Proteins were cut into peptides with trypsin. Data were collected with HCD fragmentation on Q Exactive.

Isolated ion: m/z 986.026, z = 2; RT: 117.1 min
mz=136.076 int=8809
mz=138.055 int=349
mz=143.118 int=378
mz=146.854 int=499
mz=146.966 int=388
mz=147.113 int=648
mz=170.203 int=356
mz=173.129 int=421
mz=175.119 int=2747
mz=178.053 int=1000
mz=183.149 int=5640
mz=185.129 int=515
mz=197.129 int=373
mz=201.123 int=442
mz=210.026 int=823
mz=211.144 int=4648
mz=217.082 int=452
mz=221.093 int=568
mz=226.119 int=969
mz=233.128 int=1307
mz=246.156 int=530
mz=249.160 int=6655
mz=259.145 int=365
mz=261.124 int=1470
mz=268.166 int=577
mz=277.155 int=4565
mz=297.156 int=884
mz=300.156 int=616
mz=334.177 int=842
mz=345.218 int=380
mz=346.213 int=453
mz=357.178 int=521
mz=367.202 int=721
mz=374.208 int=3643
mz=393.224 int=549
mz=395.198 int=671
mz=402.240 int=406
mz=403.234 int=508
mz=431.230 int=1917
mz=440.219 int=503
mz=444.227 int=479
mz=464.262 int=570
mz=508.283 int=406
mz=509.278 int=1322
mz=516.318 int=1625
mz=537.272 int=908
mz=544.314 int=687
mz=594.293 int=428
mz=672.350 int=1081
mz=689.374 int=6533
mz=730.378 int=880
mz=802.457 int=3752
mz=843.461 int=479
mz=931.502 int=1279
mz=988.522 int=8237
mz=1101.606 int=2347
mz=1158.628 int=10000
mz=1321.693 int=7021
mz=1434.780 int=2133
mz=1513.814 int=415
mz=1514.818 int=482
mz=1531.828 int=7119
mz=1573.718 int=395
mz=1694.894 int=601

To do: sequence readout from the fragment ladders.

Taking the precursor at m/z 986.026 with its charge of 2+, we get a neutral mass of 1970.037 Da.

y series from the C-terminal end, starting value H2O + H+ (19.018):
y1 175.119: +156.101 = R
y2 246.156: +71.037 = A
y3 393.224: +147.068 = F
y4 464.262: +71.038 = A
y6 689.374: +225.112 = a gap that fits P + Q (order open)
y7 802.457: +113.083 = L/I
y8 931.502: +129.045 = E
y9 988.522: +57.020 = G
y10 1101.606: +113.084 = L/I
y11 1158.628: +57.022 = G
y12 1321.693: +163.065 = Y
y13 1434.780: +113.087 = L/I
y14 1531.828: +97.048 = P
y15 1694.894: +163.066 = Y
Subtracting the last y ion from MH+: 276.15 = a gap that fits L/I + Y (order open)

In the b series, reading runs from the N-terminus and begins at a proton (1.007):
b2 277.155: +276.148 = a gap that fits L/I + Y (order open)
b3 440.219: +163.064 = Y
b4 537.272: +97.053 = P

From these steps alone: [276.148]YPLYGLGEL[225.112]AFAR. L = Leu or Ile.

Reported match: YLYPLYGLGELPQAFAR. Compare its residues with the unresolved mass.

- YL: calculated 276.147, observed 276.148
- PQ: calculated 225.111, observed 225.112
The peptide's calculated mass is 1970.030 Da.

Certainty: firm, 99%
Interpreted peaks:
y1+ 175.119
y2+ 246.156
y3+ 393.224
y4+ 464.262
y6+ 689.374
y7+ 802.457
y8+ 931.502
y9+ 988.522
y10+ 1101.606
y11+ 1158.628
y12+ 1321.693
y13+ 1434.780
y14+ 1531.828
y15+ 1694.894
b2+ 277.155
b3+ 440.219
b4+ 537.272
y6-NH3+ 672.350
y14-H2O+ 1513.814
b2-H2O+ 259.145
a2+ 249.160
a4+ 509.278
int. PL-CO 183.149
int. PL 211.144
int. YG 221.093
int. PQ 226.119
int. YP-CO 233.128
int. YP 261.124
int. PQA 297.156
int. LGE 300.156
int. LYG 334.177
int. GLGE 357.178
int. LYP 374.208
int. PLYG 431.230
int. PQAF 444.227
int. PLYGL 544.314
imm Y 136.076
y14-H2O+ iso1 1514.818